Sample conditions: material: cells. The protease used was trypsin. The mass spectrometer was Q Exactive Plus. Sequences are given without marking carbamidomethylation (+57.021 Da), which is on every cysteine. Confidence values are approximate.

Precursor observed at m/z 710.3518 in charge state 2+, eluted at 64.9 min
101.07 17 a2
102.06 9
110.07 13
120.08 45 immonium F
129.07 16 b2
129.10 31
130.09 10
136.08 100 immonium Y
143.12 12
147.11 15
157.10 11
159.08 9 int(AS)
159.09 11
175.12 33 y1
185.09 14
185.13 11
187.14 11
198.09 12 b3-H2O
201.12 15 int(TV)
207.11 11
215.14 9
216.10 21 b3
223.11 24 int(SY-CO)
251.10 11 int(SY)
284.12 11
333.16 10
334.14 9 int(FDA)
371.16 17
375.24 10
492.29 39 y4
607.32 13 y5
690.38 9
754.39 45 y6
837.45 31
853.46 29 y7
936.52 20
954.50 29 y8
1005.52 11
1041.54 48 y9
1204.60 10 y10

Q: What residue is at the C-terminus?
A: Arginine [R].

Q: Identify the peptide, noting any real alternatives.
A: GASYSTVFDAFVR, probability 99%

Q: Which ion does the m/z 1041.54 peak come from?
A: m/z 1041.54 is y9: the last 9 residues (STVFDAFVR), charge 1+.

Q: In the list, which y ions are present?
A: y1, y4, y5, y6, y7, y8, y9 and y10.